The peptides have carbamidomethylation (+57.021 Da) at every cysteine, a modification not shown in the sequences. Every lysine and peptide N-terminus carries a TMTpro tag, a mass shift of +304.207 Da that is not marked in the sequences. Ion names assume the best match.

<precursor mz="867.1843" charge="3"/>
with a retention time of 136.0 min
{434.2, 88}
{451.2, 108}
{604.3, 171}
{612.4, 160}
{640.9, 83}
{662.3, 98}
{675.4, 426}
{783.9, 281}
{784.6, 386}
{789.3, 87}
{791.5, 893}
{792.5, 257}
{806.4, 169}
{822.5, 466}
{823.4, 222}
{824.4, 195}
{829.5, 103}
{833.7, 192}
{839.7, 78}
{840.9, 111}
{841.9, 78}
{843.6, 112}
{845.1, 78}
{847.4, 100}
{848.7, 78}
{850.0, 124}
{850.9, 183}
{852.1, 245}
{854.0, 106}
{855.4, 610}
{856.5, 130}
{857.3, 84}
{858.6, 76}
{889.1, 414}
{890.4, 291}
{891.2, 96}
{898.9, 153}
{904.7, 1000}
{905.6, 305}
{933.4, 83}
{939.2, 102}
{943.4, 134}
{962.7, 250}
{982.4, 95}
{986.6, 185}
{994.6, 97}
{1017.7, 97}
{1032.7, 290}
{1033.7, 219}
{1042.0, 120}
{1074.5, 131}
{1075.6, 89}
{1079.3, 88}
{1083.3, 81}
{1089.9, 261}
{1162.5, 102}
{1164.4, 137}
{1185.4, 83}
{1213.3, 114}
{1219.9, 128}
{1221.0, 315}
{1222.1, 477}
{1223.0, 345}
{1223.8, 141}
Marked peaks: 791.5 y4, 1223.8 y5 +K, 612.4 y5²⁺, 783.9 y8²⁺ +PFV, 840.9 y9²⁺ +L, 889.1 y10²⁺ +P, 962.7 y11²⁺ +F, 1083.3 y14²⁺ +VAA, 604.3 b3 +EVA, 675.4 b4 +A, 822.5 b5 +F, 1032.7 b7 +PL, 904.7 b11²⁺, 1017.7 b13²⁺ +PE, 792.5 y4 isotope, 823.4 b5 isotope
Leading candidate: EVAAFPLPFVKPENK at M+1 (0.90)
PTMs: only the fixed ones; Formula: C105[13C]21H199N21[15N]6O30; Calculated mass: 2597.5403 Da; Explained intensity: 40%; From protein: Glycine dehydrogenase (decarboxylating), mitochondrial (GLDC, P23378); Taxon: Homo sapiens; Precursor neutral mass: 2598.531 Da (M+1 peak); Order taken from the database: V2-A3, P8-V10, P12-E13, N14-K15

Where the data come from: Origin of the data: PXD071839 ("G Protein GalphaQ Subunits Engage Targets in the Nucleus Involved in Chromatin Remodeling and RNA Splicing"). The origin of the sample is Homo sapiens. Recorded for this sample: strain: HEK293A; material: cells; extract: streptavidin pulldown of biotinylated proteins; multiplexed conditions: Galphaq(Q209L)-TurboID, Galphaq(wild type)-TurboID, TurboID-CaaX control. Peptides were produced with trypsin as the protease. MS instrument: Orbitrap Fusion | fragmentation: CID. Fragments were measured at unit resolution, so match them within 0.5 m/z.